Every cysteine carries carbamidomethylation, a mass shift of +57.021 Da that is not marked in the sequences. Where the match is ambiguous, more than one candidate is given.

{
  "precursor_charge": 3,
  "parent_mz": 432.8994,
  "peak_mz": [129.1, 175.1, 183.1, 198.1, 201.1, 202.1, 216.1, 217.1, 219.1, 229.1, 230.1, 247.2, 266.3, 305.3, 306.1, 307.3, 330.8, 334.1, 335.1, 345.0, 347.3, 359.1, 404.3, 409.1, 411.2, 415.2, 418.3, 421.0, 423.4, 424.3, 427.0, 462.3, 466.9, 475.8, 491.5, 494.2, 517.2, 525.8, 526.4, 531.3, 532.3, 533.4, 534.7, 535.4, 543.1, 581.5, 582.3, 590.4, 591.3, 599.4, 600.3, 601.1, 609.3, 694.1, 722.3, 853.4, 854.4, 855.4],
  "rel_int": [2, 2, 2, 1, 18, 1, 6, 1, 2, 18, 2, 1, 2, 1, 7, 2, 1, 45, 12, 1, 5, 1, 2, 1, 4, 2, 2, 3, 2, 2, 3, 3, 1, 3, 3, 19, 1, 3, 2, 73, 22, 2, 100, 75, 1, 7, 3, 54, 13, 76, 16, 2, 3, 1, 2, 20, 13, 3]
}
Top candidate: VESKPFFDTVK
Assignment confidence: 99%
Mods: none
Precursor error: +0.2 ppm
Matched intensity: 47%
Bonds covered: 7 of 10
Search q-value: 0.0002
Residues the ladder does not order: P5-F6, T9-K11
Annotation:
* 534.7 = y9++
* 599.4 = y10++
* 590.4 = y10-H2O++
* 853.4 = y7
* 201.1 = a2
* 229.1 = b2
* 854.4 = y7 isotope
* 347.3 = y3
* 462.3 = y4
* 475.8 = b8++
* 491.5 = y8++
* 609.3 = y5

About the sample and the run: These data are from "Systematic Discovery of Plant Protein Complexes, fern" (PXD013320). The specimen is from Ceratopteris richardii. Experimental condition: run type: fraction series; material: frond extract; extract: native extract, size exclusion chromatography. Peptides were generated by digestion with trypsin. Tandem mass spectra were obtained on Orbitrap Fusion. Fragment masses are of low resolution, good to about 0.5 m/z.